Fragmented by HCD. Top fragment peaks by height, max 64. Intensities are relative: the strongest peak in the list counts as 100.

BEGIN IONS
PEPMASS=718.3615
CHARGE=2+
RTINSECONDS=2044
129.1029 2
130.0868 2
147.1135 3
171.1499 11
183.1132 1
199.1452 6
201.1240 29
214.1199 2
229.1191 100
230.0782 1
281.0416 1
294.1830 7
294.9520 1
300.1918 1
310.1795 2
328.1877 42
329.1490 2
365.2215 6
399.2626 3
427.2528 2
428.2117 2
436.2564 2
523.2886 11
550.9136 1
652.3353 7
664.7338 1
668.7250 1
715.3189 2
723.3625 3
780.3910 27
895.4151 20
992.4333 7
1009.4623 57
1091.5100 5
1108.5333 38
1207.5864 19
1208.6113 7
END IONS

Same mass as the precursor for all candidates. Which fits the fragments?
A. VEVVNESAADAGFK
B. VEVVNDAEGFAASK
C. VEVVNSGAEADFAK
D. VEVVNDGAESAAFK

The answer is D.

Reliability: very high
Matched peaks: 129.1029 (y1-18); 130.0868 (y1-17); 147.1135 (y1); 171.1499 (internal VV-28); 199.1452 (internal VV); 201.1240 (a2); 214.1199 (internal VN); 229.1191 (b2); 230.0782 (internal ND); 294.1830 (y2); 300.1918 (a3); 310.1795 (b3-18); 328.1877 (b3); 329.1490 (internal VND); 365.2215 (y3); 399.2626 (a4); 427.2528 (b4); 428.2117 (internal VVND); 436.2564 (y4); 523.2886 (y5); 652.3353 (y6); 723.3625 (y7); 780.3910 (y8); 895.4151 (y9); 992.4333 (y10-17); 1009.4623 (y10); 1091.5100 (y11-17); 1108.5333 (y11); 1207.5864 (y12)